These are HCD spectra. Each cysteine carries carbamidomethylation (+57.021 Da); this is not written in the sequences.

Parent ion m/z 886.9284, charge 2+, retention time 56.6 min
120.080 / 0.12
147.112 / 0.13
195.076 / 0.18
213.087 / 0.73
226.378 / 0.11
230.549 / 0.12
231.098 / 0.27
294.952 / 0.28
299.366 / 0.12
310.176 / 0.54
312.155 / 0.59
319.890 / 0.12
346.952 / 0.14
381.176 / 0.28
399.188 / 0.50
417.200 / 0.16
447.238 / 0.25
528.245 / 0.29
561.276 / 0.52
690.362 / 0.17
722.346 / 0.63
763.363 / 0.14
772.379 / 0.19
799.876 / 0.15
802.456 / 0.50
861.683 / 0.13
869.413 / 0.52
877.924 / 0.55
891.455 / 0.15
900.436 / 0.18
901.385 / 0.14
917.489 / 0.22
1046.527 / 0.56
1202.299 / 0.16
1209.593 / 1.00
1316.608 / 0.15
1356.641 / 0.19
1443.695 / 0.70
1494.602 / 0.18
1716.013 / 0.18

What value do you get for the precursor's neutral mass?
M = (m/z − 1.00728) × 2 = 1771.842 Da.

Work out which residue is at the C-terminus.
Lysine, i.e. K.

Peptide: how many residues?
14 residues.

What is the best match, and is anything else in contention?
ETVSFYEDLKNHYK
Reliability: secure, 99%

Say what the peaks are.
120.080 (Imm-F), 147.112 (y1), 213.087 (b2-18), 231.098 (b2), 310.176 (y2), 312.155 (b3-18), 399.188 (b4-18), 417.200 (b4), 447.238 (y3), 561.276 (y4), 722.346 (y11^2), 763.363 (y12-17^2), 802.456 (y6), 877.924 (parent-18^2), 917.489 (y7), 1046.527 (y8), 1209.593 (y9), 1356.641 (y10), 1443.695 (y11)

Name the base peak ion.
For m/z 1209.593, the assignment is y9: the last 9 residues (YEDLKNHYK), charge 1+.

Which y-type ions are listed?
y1, y2, y3, y4, y6, y7, y8, y9, y10 and y11.